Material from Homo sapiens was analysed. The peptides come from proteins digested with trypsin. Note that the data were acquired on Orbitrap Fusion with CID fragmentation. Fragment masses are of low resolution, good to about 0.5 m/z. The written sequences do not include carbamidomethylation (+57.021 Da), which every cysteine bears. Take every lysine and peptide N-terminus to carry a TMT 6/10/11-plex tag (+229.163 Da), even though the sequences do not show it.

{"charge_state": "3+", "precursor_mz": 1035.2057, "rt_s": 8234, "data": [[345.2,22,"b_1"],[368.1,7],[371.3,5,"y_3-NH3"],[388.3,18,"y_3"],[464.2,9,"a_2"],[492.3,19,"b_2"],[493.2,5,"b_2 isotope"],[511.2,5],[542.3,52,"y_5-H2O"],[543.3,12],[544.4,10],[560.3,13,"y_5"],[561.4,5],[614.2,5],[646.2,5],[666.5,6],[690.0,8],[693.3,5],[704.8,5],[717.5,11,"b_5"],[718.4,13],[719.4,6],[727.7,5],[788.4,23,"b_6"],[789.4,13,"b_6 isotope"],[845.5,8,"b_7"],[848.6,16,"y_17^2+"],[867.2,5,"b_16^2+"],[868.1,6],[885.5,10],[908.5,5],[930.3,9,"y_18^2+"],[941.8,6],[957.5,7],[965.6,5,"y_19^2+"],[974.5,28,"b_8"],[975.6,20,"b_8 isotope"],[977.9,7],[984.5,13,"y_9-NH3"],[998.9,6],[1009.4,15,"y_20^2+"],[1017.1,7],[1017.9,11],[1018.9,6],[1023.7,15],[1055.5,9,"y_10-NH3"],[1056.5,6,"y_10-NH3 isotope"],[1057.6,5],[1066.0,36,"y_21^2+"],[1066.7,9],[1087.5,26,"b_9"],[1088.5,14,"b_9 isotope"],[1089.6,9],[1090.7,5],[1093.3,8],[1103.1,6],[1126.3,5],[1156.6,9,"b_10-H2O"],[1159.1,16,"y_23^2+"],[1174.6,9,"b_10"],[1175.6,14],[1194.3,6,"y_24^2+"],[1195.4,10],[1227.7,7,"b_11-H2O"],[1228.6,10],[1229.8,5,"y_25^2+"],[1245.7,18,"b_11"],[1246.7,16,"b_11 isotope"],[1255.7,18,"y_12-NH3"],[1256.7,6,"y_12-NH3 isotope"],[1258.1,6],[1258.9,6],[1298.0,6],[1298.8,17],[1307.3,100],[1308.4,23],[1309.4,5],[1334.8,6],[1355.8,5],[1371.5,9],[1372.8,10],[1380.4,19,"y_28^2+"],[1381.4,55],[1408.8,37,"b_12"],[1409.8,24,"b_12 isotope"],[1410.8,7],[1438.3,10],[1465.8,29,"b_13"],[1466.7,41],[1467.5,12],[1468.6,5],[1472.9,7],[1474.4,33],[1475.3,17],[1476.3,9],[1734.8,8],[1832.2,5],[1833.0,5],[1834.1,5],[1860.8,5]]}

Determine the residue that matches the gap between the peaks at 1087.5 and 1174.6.
The spacing comes out at 87.1. That corresponds to serine (S), residue mass 87.0.

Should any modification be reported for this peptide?
The answer is no.

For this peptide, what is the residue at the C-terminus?
Arginine [R].

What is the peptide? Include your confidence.
DFPGAAGEISAYGPGLVSIAVVQDGDGRR (99%)

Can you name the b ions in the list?
b1, b2, b5, b6, b7, b8, b9, b10, b11, b12, b13 and b16.

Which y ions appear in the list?
y3, y5, y17, y18, y19, y20, y21, y23, y24, y25 and y28.

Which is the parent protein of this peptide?
Band 4.1-like protein 2 (EPB41L2, O43491), residues 566 to 594.

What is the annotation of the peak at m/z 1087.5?
mz=1087.5; ion=b_9; description=the first 9 residues (DFPGAAGEI), charge 1+